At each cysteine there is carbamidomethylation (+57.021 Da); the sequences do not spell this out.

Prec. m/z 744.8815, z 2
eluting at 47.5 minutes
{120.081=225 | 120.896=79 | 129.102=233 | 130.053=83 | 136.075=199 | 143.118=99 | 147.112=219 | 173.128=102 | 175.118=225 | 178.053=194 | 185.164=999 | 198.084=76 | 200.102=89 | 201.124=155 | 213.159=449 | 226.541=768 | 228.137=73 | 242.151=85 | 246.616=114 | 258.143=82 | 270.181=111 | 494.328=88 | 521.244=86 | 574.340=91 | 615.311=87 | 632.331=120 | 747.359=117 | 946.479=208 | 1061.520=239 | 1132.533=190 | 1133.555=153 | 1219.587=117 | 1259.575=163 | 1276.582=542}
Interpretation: VLGSADSLNQDLEK, probability 0.99
Elemental formula: C62H105N17O25
Mass error: +1.1 ppm
Matched intensity: 57%
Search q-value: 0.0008
Observed mass: 1487.748 Da
Residues the ladder does not order: V1-L2, S7-N9, Q10-E13
Peaks accounted for: 185.16 is a2, 1276.58 is y12, 213.16 is b2, 1061.52 is y9, 129.10 is y1-18, 147.11 is y1, 946.48 is y8, 1132.53 is y10, 1259.58 is y12-17, 201.12 is int(SL), 632.33 is y5, 1219.59 is y11, 270.18 is b3, 173.13 is int(SL-28), 258.14 is y2-18

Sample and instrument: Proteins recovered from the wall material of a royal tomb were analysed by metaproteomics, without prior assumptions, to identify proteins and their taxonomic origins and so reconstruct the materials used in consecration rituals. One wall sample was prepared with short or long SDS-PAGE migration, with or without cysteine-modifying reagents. The sample: material: tomb wall material. The digesting enzyme was trypsin. Instrument = Orbitrap Exploris 480.